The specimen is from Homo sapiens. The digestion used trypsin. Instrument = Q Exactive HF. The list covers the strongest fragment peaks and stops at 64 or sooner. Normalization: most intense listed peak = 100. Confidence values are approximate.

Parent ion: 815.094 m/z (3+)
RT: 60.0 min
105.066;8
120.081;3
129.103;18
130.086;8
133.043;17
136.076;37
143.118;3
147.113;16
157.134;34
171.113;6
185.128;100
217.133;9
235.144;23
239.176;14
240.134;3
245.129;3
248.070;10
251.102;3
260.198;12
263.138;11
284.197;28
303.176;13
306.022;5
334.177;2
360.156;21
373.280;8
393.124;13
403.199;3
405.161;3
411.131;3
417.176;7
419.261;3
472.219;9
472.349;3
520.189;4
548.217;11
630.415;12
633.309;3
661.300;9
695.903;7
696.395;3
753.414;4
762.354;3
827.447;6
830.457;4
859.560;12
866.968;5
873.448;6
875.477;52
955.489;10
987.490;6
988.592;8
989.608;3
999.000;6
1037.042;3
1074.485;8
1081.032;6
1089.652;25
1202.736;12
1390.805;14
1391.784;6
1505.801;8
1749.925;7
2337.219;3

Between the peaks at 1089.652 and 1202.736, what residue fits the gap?
Between the peaks lies a gap of 113.084, matching leucine or isoleucine (L/I), for which the residue mass is 113.084.

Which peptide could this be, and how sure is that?
IAVYSC[+57.0215]PFDGMITETKGTVLIK
Posterior probability: 99%

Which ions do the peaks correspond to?
185.128: b2+, 875.477: y16++, 136.076: Y immonium, 157.134: a2+, 284.197: b3+, 1089.652: y10+, 235.144: int. VY-CO, 360.156: int. PFD, 129.103: y1-H2O+, 133.043: C(cam) immonium, 147.113: y1+, 1390.805: y13+, 393.124: int. YSC[+57.0215]-H2O, 1202.736: y11+, 260.198: y2+, 859.560: y8+, 630.415: y6+, 548.217: int. PFDGM, 263.138: int. VY, 248.070: int. SC[+57.0215], 955.489: y17++, 661.300: int. PFDGMI, 217.133: int. PF-CO, 988.592: y9+, 373.280: y3+, 1505.801: y14+, 130.086: y1-NH3+, 417.176: int. PFDG, 1749.925: y16+, 695.903: y13++, 171.113: int. AV, 999.000: y18++, 866.968: y16-NH3++, 753.414: y14++, 520.189: int. C[+57.0215]PFD, 411.131: int. YSC[+57.0215], 251.102: int. YS, 405.161: int. C[+57.0215]PF, 245.129: int. PF, 143.118: int. AV-CO, 472.349: y4+, 120.081: F immonium, 403.199: int. GMIT, 334.177: int. AVY

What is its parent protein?
T-complex protein 1 subunit theta (CCT8, P50990), residues 239 to 260.

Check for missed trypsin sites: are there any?
The enzyme failed to cut after K16, giving a count of 1.